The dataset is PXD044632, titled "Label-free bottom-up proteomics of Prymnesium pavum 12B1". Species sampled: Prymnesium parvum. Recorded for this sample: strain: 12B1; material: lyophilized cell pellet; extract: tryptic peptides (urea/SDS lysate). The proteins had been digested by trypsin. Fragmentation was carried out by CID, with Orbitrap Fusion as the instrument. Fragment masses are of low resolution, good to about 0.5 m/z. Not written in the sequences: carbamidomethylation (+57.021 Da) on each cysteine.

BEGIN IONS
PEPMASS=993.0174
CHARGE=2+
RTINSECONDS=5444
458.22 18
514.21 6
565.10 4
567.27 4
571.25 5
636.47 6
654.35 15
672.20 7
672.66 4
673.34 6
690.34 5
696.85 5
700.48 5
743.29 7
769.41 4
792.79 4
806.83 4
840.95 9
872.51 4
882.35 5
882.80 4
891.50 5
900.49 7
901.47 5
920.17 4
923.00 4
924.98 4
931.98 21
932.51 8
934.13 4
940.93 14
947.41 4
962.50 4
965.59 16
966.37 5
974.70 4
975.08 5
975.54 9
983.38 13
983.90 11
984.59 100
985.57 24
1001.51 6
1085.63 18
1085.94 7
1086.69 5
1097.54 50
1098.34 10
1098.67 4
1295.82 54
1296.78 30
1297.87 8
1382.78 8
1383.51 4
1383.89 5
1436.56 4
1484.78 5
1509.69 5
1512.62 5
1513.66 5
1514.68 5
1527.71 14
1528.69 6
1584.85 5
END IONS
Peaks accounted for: 458.22 y4 | 571.25 y5 | 690.34 b7 | 769.41 b8-H2O | 872.51 a9 | 882.35 b9-H2O | 900.49 b9 | 901.47 b9 isotope | 983.90 precursor-H2O²⁺ | 984.59 y9 | 985.57 y9 isotope | 1001.51 b10 | 1085.63 y10 | 1295.82 y12 | 1296.78 y12 isotope | 1382.78 y13 | 1509.69 b15-H2O | 1527.71 b15 | 1528.69 b15 isotope
Matches:
1. ASITETSPLTPGMQLPVSR	90%
Modified residues: none
Precursor mass error: -4.9 ppm
Matched intensity: 50%
Cleavages seen: 6 of 18
Protein match: Guanylate cyclase domain-containing protein (AB1Y20_020394, A0AB34JTH9)
Location: 734-752
Organism: Prymnesium parvum
Precursor neutral mass: 1984.020 Da